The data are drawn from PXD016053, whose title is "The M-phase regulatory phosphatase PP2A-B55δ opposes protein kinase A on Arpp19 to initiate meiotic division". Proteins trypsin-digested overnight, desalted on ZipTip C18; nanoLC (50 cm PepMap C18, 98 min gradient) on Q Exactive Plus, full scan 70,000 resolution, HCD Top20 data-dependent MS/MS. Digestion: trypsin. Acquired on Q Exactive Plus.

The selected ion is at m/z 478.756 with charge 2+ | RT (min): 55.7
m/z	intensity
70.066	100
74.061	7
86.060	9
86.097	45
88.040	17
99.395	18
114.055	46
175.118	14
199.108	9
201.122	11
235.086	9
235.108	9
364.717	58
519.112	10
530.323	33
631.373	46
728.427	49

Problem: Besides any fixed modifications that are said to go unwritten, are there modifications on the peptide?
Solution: Yes; acetylation on the N-terminus.

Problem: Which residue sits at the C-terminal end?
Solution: R, that is, arginine.

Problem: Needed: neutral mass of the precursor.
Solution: 955.497 Da, i.e. (m/z − 1.00728) × 2.

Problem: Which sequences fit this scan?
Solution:
1. [+42.0106]-ADPTELLR [99%]

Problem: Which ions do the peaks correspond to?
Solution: 70.066 imm(P), 86.060 a1, 86.097 imm(L/I), 88.040 imm(D), 114.055 b1, 175.118 y1, 199.108 int. PT, 364.717 y6++, 530.323 y4, 631.373 y5, 728.427 y6

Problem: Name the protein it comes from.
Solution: Protein farnesyltransferase subunit beta (XELAEV_18041057mg, A0A974H4Q4), residues 2 to 9.

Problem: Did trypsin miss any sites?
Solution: No site was missed.

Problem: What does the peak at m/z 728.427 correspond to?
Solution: The peak at m/z 728.427 is assigned to y6, which represents the last 6 residues (PTELLR), charge 1+.